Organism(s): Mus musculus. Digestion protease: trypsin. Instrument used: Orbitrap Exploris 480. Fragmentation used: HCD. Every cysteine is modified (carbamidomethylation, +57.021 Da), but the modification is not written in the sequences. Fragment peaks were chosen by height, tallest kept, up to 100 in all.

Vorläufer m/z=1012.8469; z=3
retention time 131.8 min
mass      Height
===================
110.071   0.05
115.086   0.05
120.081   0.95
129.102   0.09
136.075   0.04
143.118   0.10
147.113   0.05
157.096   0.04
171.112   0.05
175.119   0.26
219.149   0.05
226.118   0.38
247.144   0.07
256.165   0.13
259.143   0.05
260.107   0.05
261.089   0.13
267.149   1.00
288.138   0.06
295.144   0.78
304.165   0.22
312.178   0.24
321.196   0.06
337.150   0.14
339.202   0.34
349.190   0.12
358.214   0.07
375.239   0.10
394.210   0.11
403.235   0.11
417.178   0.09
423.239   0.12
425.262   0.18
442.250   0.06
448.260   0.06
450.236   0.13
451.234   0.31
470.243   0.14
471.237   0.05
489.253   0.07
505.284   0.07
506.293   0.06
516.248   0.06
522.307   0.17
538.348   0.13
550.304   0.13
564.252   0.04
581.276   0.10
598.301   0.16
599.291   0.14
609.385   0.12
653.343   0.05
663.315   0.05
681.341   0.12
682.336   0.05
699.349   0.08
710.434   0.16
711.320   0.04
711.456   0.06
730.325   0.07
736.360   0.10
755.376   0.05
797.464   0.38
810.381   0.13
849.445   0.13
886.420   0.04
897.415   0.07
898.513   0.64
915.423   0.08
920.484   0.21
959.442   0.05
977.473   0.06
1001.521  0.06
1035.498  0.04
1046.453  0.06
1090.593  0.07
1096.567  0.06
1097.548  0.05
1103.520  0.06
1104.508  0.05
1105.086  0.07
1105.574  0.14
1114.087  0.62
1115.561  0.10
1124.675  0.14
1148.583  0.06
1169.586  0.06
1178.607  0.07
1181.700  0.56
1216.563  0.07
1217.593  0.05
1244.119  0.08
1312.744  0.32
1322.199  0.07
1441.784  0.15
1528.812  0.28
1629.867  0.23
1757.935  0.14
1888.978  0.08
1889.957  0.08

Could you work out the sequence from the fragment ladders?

The neutral mass of the precursor (m/z 1012.8469, 3+) is 3035.519 Da.

Reading the y ions from the C-terminus, with water plus a proton (19.018) as the start:
y1 175.119: +156.101 = R
y2 312.178: +137.059 = H
y3 425.262: +113.084 = L/I
y4 538.348: +113.086 = L/I
y5 609.385: +71.037 = A
y6 710.434: +101.049 = T
y7 797.464: +87.030 = S
y8 898.513: +101.049 = T
y10 1124.675: +226.162 = a gap consistent with L/I + L/I
y11 1181.700: +57.025 = G
y12 1312.744: +131.044 = M
y13 1441.784: +129.040 = E
y14 1528.812: +87.028 = S
y15 1629.867: +101.055 = T
y16 1757.935: +128.068 = Q
y17 1888.978: +131.043 = M
What remains between the final y ion and the whole peptide (MH+)? 1147.55 = a gap (residues unknown)

b ladder from the N-terminus, baseline proton = 1.007:
b2 295.144: +294.137 = a gap consistent with F + F
b3 394.210: +99.066 = V
b4 451.234: +57.024 = G
b5 550.304: +99.070 = V
b6 681.341: +131.037 = M
b7 810.381: +129.040 = E
b9 1035.498: +225.117 = a gap that could be P + Q
b10 1148.583: +113.085 = L/I

What the steps support is <gap 294.137>VGVME<gap 225.117>LMQTSEMG<gap 226.162>TSTALLHR; they leave the rest open. L stands for leucine or isoleucine, which have the same mass.

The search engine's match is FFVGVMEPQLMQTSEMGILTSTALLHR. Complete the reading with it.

294.137: FF, 294.137 by calculation
225.117: PQ, 225.111 by calculation
226.162: IL, 226.168 by calculation
The whole peptide comes to 3035.528 Da, against 3035.519 measured.

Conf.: very strong
Ion assignments:
267.15	a_2
120.08	F immonium
295.14	b_2
898.51	y_8
1114.09	y_20++
1181.70	y_11
797.46	y_7
226.12	internal PQ
339.20	internal PQL
1312.74	y_12
451.23	b_4
1528.81	y_14
175.12	y_1
312.18	y_2
1629.87	y_15
304.17	internal FVG
425.26	y_3
522.31	a_5
598.30	internal PQLMQ
710.43	y_6
1441.78	y_13
1105.57	y_20-NH3++
1124.68	y_10
1757.94	y_16
470.24	internal PQLM
538.35	y_4
810.38	b_7
261.09	internal ME
256.17	internal VGV
550.30	b_5
681.34	b_6
609.39	y_5
423.24	a_4
394.21	b_3
403.24	internal FVGV
143.12	internal GI-CO
129.10	internal VG-CO
417.18	internal GVME
1888.98	y_17
699.35	internal PQLMQT
1244.12	y_22++
1105.09	y_20-H2O++
1178.61	y_21++
247.14	internal FV
1148.58	b_10
288.14	internal GVM
1001.52	y_18++
506.29	y_9++
1169.59	y_21-H2O++
219.15	internal FV-CO
110.07	H immonium
260.11	internal MQ
171.11	internal GI
1035.50	b_9
157.10	internal VG